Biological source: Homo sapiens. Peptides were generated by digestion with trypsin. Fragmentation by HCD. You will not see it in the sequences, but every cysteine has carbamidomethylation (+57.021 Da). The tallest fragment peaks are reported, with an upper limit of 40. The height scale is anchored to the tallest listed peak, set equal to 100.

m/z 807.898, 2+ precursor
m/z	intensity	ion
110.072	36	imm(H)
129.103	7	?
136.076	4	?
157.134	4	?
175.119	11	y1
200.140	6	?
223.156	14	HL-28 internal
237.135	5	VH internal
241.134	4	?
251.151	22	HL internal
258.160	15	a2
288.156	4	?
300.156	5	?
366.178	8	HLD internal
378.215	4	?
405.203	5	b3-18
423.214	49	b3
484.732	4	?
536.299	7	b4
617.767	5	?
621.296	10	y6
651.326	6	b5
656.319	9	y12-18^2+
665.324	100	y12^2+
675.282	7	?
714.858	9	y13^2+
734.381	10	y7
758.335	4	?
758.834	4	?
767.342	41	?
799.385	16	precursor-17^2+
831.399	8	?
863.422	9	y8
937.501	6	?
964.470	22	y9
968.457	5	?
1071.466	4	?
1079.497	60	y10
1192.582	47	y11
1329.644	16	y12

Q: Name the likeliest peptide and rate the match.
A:
- WVHLDTEITNSSGR (99%)

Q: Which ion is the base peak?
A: mz=665.324; ion=y12^2+; description=the last 12 residues (HLDTEITNSSGR), charge 2+

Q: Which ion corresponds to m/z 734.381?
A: m/z 734.381 is y7: the last 7 residues (ITNSSGR), charge 1+.